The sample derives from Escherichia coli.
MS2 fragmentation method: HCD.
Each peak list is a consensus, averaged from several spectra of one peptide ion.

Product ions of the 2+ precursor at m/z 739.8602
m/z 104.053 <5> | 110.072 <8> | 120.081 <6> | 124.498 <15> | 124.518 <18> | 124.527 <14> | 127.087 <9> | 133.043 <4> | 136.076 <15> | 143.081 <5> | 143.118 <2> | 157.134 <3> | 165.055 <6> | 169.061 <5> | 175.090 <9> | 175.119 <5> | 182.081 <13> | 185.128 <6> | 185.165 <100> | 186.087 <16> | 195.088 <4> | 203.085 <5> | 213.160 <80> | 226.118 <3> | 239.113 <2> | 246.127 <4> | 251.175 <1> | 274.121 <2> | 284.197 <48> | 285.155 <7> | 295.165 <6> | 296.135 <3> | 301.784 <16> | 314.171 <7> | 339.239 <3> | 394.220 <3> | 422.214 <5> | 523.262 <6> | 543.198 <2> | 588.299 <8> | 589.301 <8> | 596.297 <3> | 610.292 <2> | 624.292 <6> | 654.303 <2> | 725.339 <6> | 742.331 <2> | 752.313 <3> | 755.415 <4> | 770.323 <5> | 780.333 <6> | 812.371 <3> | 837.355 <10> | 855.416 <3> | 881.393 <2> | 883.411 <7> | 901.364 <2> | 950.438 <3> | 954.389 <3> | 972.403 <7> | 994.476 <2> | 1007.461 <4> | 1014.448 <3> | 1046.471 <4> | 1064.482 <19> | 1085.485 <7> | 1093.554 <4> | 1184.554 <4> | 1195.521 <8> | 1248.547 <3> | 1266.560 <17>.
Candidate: LVAMGGIGHTSC(cam)LY (0.99)
Mods: carbamidomethylation on C12
Elemental formula: C64H103N17O19S2
Theoretical neutral mass: 1477.7058 Da
Explained intensity: 61%
Backbone bonds with an ion: 9 of 13
Source protein: Bifunctional aldehyde-alcohol dehydrogenase AdhE (adhE, P0A9Q7)
Residues: 359-372
Species: Escherichia coli
Interpreted peaks: y1 at 182.08; y2 at 295.17; y6 at 780.33; y7 at 837.36; y8 at 950.44; y9 at 1007.46; y10 at 1064.48; y11 at 1195.52; y12 at 1266.56; b2 at 213.16; b3 at 284.20; b12 at 1184.55; y10-H2O at 1046.47; y12-H2O at 1248.55; a2 at 185.17; int(AM-CO) at 175.09; int(GH) at 195.09; int(AM) at 203.09; int(HT) at 239.11; int(C(cam)L-CO) at 246.13; int(C(cam)L) at 274.12; int(GGIG) at 285.16; int(GHT) at 296.14; imm(M) at 104.05; imm(H) at 110.07; imm(C(cam)) at 133.04; imm(Y) at 136.08